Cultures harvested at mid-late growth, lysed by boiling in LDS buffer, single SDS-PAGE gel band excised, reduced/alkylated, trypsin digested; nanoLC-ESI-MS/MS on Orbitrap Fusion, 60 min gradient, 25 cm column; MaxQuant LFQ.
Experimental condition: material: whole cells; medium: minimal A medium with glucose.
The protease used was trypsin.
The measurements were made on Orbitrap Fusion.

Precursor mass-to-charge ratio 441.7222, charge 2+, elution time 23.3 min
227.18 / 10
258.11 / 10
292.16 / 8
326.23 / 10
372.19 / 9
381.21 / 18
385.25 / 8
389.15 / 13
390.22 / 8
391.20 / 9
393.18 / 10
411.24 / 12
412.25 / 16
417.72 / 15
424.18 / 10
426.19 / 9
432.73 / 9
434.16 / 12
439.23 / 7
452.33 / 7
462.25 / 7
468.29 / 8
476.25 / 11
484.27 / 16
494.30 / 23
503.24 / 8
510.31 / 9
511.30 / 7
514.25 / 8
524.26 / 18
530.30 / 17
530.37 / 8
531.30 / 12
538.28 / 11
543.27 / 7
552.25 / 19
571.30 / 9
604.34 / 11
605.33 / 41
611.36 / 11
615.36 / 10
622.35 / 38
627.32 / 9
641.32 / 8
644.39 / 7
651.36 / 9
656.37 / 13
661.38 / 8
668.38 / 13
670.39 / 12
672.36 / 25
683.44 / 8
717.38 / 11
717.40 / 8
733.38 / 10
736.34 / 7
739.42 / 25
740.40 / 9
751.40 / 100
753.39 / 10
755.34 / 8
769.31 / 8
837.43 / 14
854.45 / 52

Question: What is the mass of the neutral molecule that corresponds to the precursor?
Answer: 881.430 Da [(m/z − 1.00728) × 2].

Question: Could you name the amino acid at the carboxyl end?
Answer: That is lysine (K).

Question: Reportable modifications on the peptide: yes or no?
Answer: No modification to report.

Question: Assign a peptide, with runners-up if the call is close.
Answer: MEQLFSK
Match confidence: confident

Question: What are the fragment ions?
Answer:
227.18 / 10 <n/a>
258.11 / 10 <n/a>
292.16 / 8 <n/a>
326.23 / 10 <n/a>
372.19 / 9 <n/a>
381.21 / 18 <y3>
385.25 / 8 <n/a>
389.15 / 13 <b3>
390.22 / 8 <n/a>
391.20 / 9 <n/a>
393.18 / 10 <n/a>
411.24 / 12 <n/a>
412.25 / 16 <n/a>
417.72 / 15 <n/a>
424.18 / 10 <n/a>
426.19 / 9 <n/a>
432.73 / 9 <n/a>
434.16 / 12 <n/a>
439.23 / 7 <n/a>
452.33 / 7 <n/a>
462.25 / 7 <n/a>
468.29 / 8 <n/a>
476.25 / 11 <int QLFS>
484.27 / 16 <n/a>
494.30 / 23 <y4>
503.24 / 8 <n/a>
510.31 / 9 <n/a>
511.30 / 7 <n/a>
514.25 / 8 <n/a>
524.26 / 18 <n/a>
530.30 / 17 <n/a>
530.37 / 8 <n/a>
531.30 / 12 <n/a>
538.28 / 11 <n/a>
543.27 / 7 <n/a>
552.25 / 19 <n/a>
571.30 / 9 <n/a>
604.34 / 11 <y5-H2O>
605.33 / 41 <y5-NH3>
611.36 / 11 <n/a>
615.36 / 10 <n/a>
622.35 / 38 <y5>
627.32 / 9 <n/a>
641.32 / 8 <n/a>
644.39 / 7 <n/a>
651.36 / 9 <n/a>
656.37 / 13 <n/a>
661.38 / 8 <n/a>
668.38 / 13 <n/a>
670.39 / 12 <n/a>
672.36 / 25 <n/a>
683.44 / 8 <n/a>
717.38 / 11 <n/a>
717.40 / 8 <n/a>
733.38 / 10 <y6-H2O>
736.34 / 7 <b6>
739.42 / 25 <n/a>
740.40 / 9 <n/a>
751.40 / 100 <y6>
753.39 / 10 <n/a>
755.34 / 8 <n/a>
769.31 / 8 <n/a>
837.43 / 14 <n/a>
854.45 / 52 <n/a>